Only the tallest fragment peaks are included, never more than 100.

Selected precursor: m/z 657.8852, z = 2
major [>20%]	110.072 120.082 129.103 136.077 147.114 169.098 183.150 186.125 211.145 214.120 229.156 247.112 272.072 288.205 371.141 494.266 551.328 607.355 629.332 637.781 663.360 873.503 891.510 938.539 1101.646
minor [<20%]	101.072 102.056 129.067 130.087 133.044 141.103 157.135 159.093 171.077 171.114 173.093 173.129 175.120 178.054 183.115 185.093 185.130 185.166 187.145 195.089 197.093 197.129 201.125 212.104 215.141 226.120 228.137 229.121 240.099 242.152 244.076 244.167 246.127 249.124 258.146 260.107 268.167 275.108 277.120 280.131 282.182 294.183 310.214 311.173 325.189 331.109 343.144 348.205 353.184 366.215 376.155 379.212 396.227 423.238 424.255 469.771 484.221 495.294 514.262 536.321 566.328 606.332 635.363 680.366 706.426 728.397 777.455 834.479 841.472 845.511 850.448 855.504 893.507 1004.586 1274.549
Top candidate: VNPLGGAVALGHPL (confidence 0.99)
Theoretical neutral mass: 1313.7456 Da | Precursor error: +7.8 ppm | Explained intensity: 34% | Bond coverage: 11 of 13 | Measured neutral mass: 1313.756 Da
Assignments: 214.120 [b2] | 891.510 [y10] | 211.145 [y2-H2O] | 229.156 [y2] | 551.328 [y12 2+] | 186.125 [a2] | 607.355 [y6] | 1101.646 [y12] | 110.072 [Imm-H] | 228.137 [internal LGG] | 325.189 [internal NPL] | 197.093 [b2-NH3] | 268.167 [internal PLG] | 706.426 [y7] | 311.173 [b3] | 423.238 [y4] | 536.321 [y5] | 1004.586 [y11] | 495.294 [internal PLGGAV] | 834.479 [y9] | 777.455 [y8] | 242.152 [internal AVA] | 379.212 [internal ALGH] | 396.227 [internal PLGGA] | 366.215 [y3] | 348.205 [y3-H2O] | 424.255 [b4]

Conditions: The analysed material came from Homo sapiens. Experimental condition: method: Q Exactive, LC-MS/MS. Fragmentation type: HCD.